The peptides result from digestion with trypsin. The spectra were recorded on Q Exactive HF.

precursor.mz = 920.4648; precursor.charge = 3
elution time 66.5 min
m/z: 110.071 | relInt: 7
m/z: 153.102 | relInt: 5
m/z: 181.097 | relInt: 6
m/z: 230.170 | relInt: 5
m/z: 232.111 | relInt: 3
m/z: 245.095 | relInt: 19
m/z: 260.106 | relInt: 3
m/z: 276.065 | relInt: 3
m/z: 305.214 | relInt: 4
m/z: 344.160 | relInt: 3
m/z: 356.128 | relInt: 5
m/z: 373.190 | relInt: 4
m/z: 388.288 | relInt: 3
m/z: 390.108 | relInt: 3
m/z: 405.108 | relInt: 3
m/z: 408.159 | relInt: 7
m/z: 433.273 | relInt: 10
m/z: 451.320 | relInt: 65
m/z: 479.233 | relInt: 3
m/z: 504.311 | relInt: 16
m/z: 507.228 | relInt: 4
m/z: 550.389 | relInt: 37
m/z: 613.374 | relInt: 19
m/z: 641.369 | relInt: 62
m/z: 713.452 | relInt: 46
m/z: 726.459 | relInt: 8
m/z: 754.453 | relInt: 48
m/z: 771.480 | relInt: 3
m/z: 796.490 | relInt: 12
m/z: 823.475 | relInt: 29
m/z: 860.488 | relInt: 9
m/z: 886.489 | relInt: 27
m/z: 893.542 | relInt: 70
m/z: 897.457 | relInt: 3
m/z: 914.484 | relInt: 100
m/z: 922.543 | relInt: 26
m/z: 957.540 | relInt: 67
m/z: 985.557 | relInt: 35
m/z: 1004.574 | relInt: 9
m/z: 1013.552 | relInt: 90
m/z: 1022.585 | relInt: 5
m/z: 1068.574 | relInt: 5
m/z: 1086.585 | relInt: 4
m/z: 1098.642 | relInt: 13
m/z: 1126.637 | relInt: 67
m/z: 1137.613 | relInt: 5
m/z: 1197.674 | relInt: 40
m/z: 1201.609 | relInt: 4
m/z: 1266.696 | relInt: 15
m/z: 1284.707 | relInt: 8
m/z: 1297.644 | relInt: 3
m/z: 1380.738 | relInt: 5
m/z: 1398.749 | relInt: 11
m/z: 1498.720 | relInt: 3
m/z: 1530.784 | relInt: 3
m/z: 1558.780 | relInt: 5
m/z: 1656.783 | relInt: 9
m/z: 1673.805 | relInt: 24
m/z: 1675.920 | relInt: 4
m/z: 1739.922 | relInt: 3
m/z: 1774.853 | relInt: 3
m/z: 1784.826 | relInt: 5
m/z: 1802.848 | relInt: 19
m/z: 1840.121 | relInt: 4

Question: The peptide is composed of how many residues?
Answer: Residues: 18.

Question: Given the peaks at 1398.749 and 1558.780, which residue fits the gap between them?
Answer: Difference 160.031, in line with cysteine (C) with carbamidomethylation (residue mass 160.031).

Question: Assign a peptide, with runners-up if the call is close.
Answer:
1) [+304.2071]-QAHLC[+57.0215]VLASNC[+57.0215]DEPM[+15.9949]YVK[+304.2071], very high, 99%

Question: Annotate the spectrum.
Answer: y1 = 451.320; y2 = 550.389; y3 = 713.452; y4 = 860.488; y5 = 957.540; y6 = 1086.585; y7 = 1201.609; b1 = 433.273; b2 = 504.311; b3 = 641.369; b4 = 754.453; b5 = 914.484; b6 = 1013.552; b7 = 1126.637; b8 = 1197.674; b9 = 1284.707; b10 = 1398.749; b11 = 1558.780; b12 = 1673.805; b13 = 1802.848; y4-CH4SO = 796.490; y5-CH4SO = 893.542; y6-CH4SO = 1022.585; y6-H2O = 1068.574; y7-CH4SO = 1137.613; y8-CH4SO = 1297.644; y10-CH4SO = 1498.720; b5-NH3 = 897.457; b9-H2O = 1266.696; b10-H2O = 1380.738; b12-NH3 = 1656.783; b13-H2O = 1784.826; a3 = 613.374; a4 = 726.459; a5 = 886.489; a6 = 985.557; a7 = 1098.642; a11 = 1530.784; a13 = 1774.853; internal C[+57.0215]V-CO = 232.111; internal PM[+15.9949] = 245.095; internal C[+57.0215]V = 260.106; internal C[+57.0215]D = 276.065; internal LC[+57.0215]V = 373.190; internal NC[+57.0215]D = 390.108; internal C[+57.0215]DE = 405.108; internal PM[+15.9949]Y = 408.159; internal PM[+15.9949]YV = 507.228; Imm-H = 110.071; cleaved tag = 305.214

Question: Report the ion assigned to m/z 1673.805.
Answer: That peak, m/z 1673.805, is b12: the first 12 residues (QAHLCVLASNCD), charge 1+.

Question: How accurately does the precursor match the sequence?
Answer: The m/z should be 920.4652 in theory, so the error is -0.4 ppm.